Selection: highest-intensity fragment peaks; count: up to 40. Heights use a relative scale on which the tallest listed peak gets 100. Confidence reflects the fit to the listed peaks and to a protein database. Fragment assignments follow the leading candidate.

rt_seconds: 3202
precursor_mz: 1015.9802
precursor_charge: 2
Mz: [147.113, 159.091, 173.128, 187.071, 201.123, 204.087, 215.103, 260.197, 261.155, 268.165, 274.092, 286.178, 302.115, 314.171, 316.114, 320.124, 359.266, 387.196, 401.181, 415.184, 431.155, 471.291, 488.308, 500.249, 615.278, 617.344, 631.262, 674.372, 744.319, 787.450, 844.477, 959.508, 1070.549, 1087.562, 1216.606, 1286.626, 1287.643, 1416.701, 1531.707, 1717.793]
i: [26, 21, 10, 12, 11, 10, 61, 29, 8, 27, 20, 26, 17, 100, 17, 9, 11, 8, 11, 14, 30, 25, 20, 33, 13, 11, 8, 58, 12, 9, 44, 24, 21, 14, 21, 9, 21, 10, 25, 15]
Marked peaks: 147.113 y1, 260.197 y2, 359.266 y3, 488.308 y4, 617.344 y5, 674.372 y6, 787.450 y7, 844.477 y8, 959.508 y9, 1087.562 y10, 1216.606 y11, 1287.643 y12, 1531.707 y14, 1717.793 y15, 215.103 b2, 314.171 b3, 500.249 b4, 615.278 b5, 744.319 b6, 286.178 a3, 173.128 internal TV-CO, 187.071 internal GE, 201.123 internal TV, 302.115 internal WD, 316.114 internal DEA, 401.181 internal VWD, 415.184 internal GEEV, 431.155 internal WDE, 159.091 immonium W
Candidate sequences:
- [Acetyl]-ATVWDEAEQDGIGEEVLK 99%
Modified residues: acetylation on the N-terminus; Calculated mass: 2029.9480 Da; Error: -1.1 ppm; Explained intensity: 82%; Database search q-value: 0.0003; Neutral mass: 2029.946 Da; Stretches of unproven order: A1-T2

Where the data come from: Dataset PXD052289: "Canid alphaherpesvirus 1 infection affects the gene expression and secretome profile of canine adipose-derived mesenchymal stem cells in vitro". The sample under study is from Canis lupus familiaris. Proteins were proteolysed with trypsin. The peptides were measured on Q Exactive Plus.